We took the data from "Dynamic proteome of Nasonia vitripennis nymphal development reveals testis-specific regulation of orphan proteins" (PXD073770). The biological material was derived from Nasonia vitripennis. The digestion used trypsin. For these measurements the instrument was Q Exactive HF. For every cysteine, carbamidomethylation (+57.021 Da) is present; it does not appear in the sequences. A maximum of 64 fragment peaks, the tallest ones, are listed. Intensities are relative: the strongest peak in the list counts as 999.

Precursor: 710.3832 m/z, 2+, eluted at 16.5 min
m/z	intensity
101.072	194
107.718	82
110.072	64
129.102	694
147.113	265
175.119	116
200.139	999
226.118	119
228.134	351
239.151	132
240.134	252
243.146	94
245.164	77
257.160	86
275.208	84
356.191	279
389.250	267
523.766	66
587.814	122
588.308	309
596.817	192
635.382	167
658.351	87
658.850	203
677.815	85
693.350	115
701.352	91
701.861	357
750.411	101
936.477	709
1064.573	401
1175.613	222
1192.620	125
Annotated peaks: {"y1 +K": 147.113, "y2 +K": 275.208, "y3 +N": 389.250, "y5 +FV": 635.382, "y6 +D": 750.411, "y8 +GE": 936.477, "y9 +K": 1064.573, "y10 +Q": 1192.620, "y10^2": 596.817, "b2 +NI": 228.134, "b3 +Q": 356.191, "y1-18": 129.102, "y10-17": 1175.613, "y10-18^2": 587.814, "y10-17^2": 588.308, "a2": 200.139, "p-17^2": 701.861, "int(NK)": 243.146, "int(QK)": 257.160, "Q immonium": 101.072}
Best candidate: NIQKGEDFVNKK - 99%
Elemental formula: C62H102N18O20; Theoretical neutral mass: 1418.7518 Da; Cleavages seen: 8 of 11; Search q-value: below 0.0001; Protein: Malate dehydrogenase (A0A7M7Q803); Location: 329-340; Taxon: Nasonia vitripennis; Observed mass: 1418.752 Da